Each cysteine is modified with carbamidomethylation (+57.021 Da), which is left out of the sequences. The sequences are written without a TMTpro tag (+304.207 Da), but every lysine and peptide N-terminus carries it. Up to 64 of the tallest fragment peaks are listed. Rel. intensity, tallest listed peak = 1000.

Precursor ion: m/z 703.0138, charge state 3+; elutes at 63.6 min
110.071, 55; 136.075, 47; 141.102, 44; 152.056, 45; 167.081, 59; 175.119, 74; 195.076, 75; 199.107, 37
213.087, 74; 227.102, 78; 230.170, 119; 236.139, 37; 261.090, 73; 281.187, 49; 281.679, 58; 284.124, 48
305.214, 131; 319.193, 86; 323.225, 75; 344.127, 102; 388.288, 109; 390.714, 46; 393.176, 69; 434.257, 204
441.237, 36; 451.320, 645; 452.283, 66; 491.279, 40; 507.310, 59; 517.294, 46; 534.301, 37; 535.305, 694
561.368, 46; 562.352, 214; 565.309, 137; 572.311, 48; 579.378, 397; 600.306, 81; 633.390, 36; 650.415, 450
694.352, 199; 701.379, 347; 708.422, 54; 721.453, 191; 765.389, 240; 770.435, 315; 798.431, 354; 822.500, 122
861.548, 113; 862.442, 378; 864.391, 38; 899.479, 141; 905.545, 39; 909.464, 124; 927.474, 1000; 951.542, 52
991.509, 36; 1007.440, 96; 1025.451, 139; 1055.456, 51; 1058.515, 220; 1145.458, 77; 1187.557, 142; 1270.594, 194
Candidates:
#1 ETPS[+79.9663]PEMETAAQK, 99%
Elemental formula: C74[13C]14H146N17[15N]4O33PS | Calculated mass: 2106.0201 Da | Precursor error: -0.3 ppm | Backbone bonds with an ion: 9 of 12 | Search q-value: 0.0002 | Protein match: Unconventional myosin-IXb (Myo9b, Q9QY06) | Observed mass: 2106.020 Da | Residues whose order the peaks leave open: P3-E6
Labelled peaks:
199.11,internal TP
227.10,internal PE
261.09,internal EM
281.68,y2-NH3++
305.21,tag ion
434.26,b1
451.32,y1
507.31,a2
517.29,b2-H2O
535.31,b2
561.37,y2-H2O
562.35,y2-NH3
579.38,y2
633.39,y3-NH3
650.42,y3
701.38,b4-H3PO4
721.45,y4
798.43,b5-H3PO4
822.50,y5
927.47,b6-H3PO4
951.54,y6
1007.44,b6-H2O
1025.45,b6
1058.52,b7-H3PO4
1187.56,b8-H3PO4

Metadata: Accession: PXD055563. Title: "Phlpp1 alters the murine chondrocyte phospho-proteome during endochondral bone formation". Sample origin: Mus musculus. Experimental condition: material: chondrocytes; extract: phosphopeptide enriched (Fe-NTA); fraction: 10. Proteins were cut into peptides with trypsin. Acquisition instrument: Orbitrap Fusion Lumos.